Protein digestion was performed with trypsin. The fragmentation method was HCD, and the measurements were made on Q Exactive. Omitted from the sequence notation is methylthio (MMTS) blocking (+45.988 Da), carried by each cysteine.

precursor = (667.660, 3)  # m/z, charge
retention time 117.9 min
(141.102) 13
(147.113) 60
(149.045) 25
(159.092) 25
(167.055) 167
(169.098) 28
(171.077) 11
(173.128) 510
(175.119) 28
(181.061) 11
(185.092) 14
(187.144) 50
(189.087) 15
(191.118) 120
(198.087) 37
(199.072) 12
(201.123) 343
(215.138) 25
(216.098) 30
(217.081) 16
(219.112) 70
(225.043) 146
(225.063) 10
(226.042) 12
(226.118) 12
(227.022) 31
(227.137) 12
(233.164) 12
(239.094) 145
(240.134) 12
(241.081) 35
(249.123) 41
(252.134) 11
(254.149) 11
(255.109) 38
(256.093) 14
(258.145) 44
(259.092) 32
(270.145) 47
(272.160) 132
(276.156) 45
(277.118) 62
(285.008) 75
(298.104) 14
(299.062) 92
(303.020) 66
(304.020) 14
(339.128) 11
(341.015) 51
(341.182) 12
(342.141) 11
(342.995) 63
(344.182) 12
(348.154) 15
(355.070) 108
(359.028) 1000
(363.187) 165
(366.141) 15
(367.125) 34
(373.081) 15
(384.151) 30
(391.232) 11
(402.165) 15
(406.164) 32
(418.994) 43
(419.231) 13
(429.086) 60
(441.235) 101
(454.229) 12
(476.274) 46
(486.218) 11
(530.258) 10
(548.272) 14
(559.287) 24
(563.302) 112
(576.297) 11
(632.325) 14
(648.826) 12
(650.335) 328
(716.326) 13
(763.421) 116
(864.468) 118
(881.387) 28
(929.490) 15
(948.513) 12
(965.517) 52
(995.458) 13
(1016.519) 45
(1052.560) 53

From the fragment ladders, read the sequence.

Precursor m/z 667.660 at 3+ works out to 1999.958 Da neutral mass.

y ions, from the C-terminus, starting at water plus a proton (19.018):
y1 147.113: +128.095 = K
y2 276.156: +129.043 = E
y3 363.187: +87.031 = S
y4 476.274: +113.087 = L/I
y5 563.302: +87.028 = S
y6 650.335: +87.033 = S
y7 763.421: +113.086 = L/I
y8 864.468: +101.047 = T
y9 965.517: +101.049 = T
y10 1052.560: +87.043 = S
Step from the last y ion to MH+: 948.41 = a gap (residues unknown)

b ions: N-terminus first, starting mass one proton (1.007):
b2 201.123: +200.116 = maybe L/I + S, or T + V; order not shown
b3 272.160: +71.037 = A
b4 419.231: +147.071 = F
b5 548.272: +129.041 = E

b 548.272 plus y 1052.560 differs from the neutral mass plus two protons by 401.14 = a gap (residues unknown)

That gives <gap 200.116>AFE<gap 401.14>STTLSSLSEK; these steps do not settle the rest. L stands for leucine or isoleucine, which have the same mass.

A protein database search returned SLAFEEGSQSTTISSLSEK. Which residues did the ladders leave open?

- SL: calculated 200.116, observed 200.116
- EGSQ: calculated 401.155, observed 401.14
Calculated mass 1999.959 Da; observed 1999.958 Da.

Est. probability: 0.99
Peak labels:
147.113	y1 +K
276.156	y2 +E
363.187	y3 +S
476.274	y4 +L
563.302	y5 +S
650.335	y6 +S
763.421	y7 +I
864.468	y8 +T
965.517	y9 +T
1052.560	y10 +S
201.123	b2 +SL
272.160	b3 +A
419.231	b4 +F
548.272	b5 +E
258.145	y2-H2O
632.325	y6-H2O
254.149	b3-H2O
530.258	b5-H2O
716.326	b7-H2O
173.128	a2
391.232	a4
348.154	int(AFE)
402.165	int(EGSQ)
406.164	int(FEE)